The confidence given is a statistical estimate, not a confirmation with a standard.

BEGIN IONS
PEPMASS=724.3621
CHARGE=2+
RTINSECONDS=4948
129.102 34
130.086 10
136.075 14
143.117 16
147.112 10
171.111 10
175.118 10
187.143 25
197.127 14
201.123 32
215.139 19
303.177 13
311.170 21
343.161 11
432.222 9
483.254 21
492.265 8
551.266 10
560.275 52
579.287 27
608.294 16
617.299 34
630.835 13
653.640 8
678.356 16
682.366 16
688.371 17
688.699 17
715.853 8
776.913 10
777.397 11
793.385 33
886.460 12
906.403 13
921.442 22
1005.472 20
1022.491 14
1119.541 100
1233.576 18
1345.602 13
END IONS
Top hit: LTNPTQDVFEQR
ID confidence: 0.99
PTMs: none
Backbone bonds with an ion: 10 of 11
From protein: O-acetylhomoserine aminocarboxypropyltransferase/cysteine synthase (CLOSTASPAR_00332, C0CTN4)
Protein positions: 67-78
Precursor neutral mass: 1446.710 Da
Stretches of unproven order: L1-T2
Fragment assignments: 175.12 (y1); 303.18 (y2); 432.22 (y3); 579.29 (y4); 678.36 (y5); 793.39 (y6); 921.44 (y7); 1022.49 (y8); 1119.54 (y9); 560.28 (y9++); 1233.58 (y10); 617.30 (y10++); 215.14 (b2); 1005.47 (y8-NH3); 551.27 (y9-H2O++); 608.29 (y10-H2O++); 197.13 (b2-H2O); 311.17 (b3-H2O); 187.14 (a2); 715.85 (precursor-NH3++); 343.16 (int. QDV)

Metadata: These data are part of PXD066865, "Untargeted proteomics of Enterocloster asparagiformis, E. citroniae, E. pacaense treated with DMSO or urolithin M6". Conditions of this sample: material: cell lysate; treatment: vehicle (DMSO); time: 4 h. The digestion used trypsin. These spectra were measured on Orbitrap Fusion.